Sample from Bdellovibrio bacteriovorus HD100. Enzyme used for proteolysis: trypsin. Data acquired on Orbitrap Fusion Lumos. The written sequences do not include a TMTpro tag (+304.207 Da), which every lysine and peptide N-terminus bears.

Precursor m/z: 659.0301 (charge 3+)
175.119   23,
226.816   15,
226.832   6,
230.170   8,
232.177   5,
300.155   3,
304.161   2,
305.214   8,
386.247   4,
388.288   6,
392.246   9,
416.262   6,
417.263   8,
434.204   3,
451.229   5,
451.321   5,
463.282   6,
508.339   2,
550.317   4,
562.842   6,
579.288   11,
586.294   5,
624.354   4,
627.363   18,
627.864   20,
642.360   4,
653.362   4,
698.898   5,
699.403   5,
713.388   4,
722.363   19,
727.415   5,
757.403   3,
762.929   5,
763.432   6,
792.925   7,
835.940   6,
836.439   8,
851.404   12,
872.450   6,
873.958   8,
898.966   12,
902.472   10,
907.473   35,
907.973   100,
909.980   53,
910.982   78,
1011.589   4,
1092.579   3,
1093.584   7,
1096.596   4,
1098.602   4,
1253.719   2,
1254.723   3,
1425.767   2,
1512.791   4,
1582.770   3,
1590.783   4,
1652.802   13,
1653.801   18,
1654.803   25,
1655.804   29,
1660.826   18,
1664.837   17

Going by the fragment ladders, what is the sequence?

The precursor is at m/z 659.0301, its charge is 3+, and its neutral mass is 1974.068 Da.

y fragments, read from the C-terminus, starting with one water and one proton (19.018):
y1 175.119: +156.101 = R
y2 304.161: +129.042 = E
y3 451.229: +147.068 = F
y(n) 579.288: +128.059 = perhaps Q, or A + G (order unknown)
y(n) 1011.589: +432.301 = K(+304.21)
y(n) 1253.719: +242.130 = perhaps E + L/I (order unknown)
y(n) 1425.767: +172.048 = perhaps D + G (order unknown)
y(n) 1512.791: +87.024 = S
Gap from the last y ion to MH+: 462.28 = perhaps A + S, or G + T, after taking off the terminal +304.21 (order unknown)

b ions read from the N-terminal end; the starting point is a proton (1.007):
b1 392.246: +391.239 = S with the terminal +304.21
b2 463.282: +71.036 = A
b3 550.317: +87.035 = S
b5 722.363: +172.046 = perhaps D + G (order unknown)
b6 851.404: +129.041 = E

Joining the ladders at b 851.404 and y 1011.589: 113.09 = L/I

From these steps alone: SAS(172.046 Da)ELK(128.059 Da)FER. I and L are not distinguished.

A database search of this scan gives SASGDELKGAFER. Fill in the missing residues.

GD weighs 172.048, for the gap of 172.046.
GA weighs 128.059, for the gap of 128.059.
The whole peptide comes to 1974.067 Da, against 1974.068 measured.

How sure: 99%
Matched peaks:
y(1): 175.119
y(2): 304.161
cleaved tag: 305.214
b(1): 392.246
y(3)-NH3: 434.204
y(3): 451.229
b(2): 463.282
b(3): 550.317
y(7) 2+: 562.842
y(5): 579.288
y(8) 2+: 627.363
y(8) 2+ isotope: 627.864
prec-NH3 3+: 653.362
b(8) 2+: 698.898
b(8) 2+ isotope: 699.403
y(10) 2+: 713.388
b(5): 722.363
b(9) 2+: 727.415
b(10) 2+: 762.929
b(10) 2+ isotope: 763.432
b(6): 851.404
y(6): 1011.589
y(8): 1253.719
y(8) isotope: 1254.723
y(10): 1425.767
y(11): 1512.791